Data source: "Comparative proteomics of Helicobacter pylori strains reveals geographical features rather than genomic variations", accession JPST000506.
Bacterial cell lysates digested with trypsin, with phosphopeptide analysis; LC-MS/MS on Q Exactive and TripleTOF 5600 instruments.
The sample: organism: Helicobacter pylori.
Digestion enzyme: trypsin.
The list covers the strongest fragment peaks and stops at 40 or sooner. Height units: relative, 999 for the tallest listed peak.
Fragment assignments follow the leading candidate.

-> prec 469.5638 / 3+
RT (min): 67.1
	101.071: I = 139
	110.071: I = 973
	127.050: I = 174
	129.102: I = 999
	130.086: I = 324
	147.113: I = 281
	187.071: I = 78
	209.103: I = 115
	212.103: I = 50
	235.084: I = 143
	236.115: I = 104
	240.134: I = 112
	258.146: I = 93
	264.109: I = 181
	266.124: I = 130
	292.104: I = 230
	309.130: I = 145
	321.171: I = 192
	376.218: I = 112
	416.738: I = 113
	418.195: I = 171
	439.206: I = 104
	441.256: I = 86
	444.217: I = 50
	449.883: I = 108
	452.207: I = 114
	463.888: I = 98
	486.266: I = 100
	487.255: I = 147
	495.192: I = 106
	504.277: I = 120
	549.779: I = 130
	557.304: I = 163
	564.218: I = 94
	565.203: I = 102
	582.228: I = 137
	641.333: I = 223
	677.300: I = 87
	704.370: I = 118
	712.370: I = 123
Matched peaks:
ion	m/z
immonium Q	101.071
immonium H	110.071
y1-H2O	129.102
y1-NH3	130.086
y1	147.113
internal AD	187.071
internal HA	209.103
y2-NH3	258.146
internal HQ	266.124
b2-NH3	292.104
b2	309.130
y5++	321.171
y3	376.218
b8++	452.207
precursor-NH3+++	463.888
y4-H2O	486.266
y4-NH3	487.255
b4	495.192
y4	504.277
y10++	549.779
b5-H2O	564.218
b5-NH3	565.203
b5	582.228
y5	641.333
b6-H2O	677.300
y6	712.370
Peptide candidates:
#1 [Carbamidomethyl]-NHADSLAHQTQK [40%]
#2 NH[Carbamidomethyl]ADSLAHQTQK [35%]
#3 something else [25%]
The doubt is over which residue is modified.